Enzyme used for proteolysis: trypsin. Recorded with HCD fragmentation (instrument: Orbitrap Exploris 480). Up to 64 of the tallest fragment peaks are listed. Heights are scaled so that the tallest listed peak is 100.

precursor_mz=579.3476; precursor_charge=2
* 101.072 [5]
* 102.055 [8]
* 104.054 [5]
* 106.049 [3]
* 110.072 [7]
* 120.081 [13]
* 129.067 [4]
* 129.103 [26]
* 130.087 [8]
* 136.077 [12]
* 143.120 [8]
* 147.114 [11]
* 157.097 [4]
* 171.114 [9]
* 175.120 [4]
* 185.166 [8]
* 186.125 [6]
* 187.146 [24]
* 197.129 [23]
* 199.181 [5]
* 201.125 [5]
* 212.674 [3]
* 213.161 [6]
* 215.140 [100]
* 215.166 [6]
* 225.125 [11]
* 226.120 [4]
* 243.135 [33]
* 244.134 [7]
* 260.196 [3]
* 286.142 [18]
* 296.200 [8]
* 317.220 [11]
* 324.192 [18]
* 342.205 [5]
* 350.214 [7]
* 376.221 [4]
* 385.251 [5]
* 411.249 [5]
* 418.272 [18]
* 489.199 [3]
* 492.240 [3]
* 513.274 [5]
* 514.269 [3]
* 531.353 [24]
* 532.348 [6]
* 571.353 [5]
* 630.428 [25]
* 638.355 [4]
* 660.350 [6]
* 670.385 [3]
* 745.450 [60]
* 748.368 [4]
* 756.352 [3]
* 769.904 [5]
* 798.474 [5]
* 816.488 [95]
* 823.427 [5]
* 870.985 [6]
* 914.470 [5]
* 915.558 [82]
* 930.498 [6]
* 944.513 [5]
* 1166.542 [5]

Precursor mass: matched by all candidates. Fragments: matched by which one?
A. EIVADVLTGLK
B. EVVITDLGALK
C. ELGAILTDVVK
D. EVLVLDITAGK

Choice A (EIVADVLTGLK).

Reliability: 0.99
Ions assigned: 102.06 [a1+], 129.10 [y1-H2O+], 130.09 [y1-NH3+], 143.12 [VA-CO internal], 147.11 [y1+], 171.11 [VA internal], 185.17 [IV-CO internal], 213.16 [IV internal], 215.14 [a2+], 225.13 [b2-H2O+], 243.14 [b2+], 260.20 [y2+], 286.14 [VAD internal], 317.22 [y3+], 324.19 [b3-H2O+], 342.21 [b3+], 418.27 [y4+], 531.35 [y5+], 630.43 [y6+], 745.45 [y7+], 798.47 [y8-H2O+], 816.49 [y8+], 915.56 [y9+]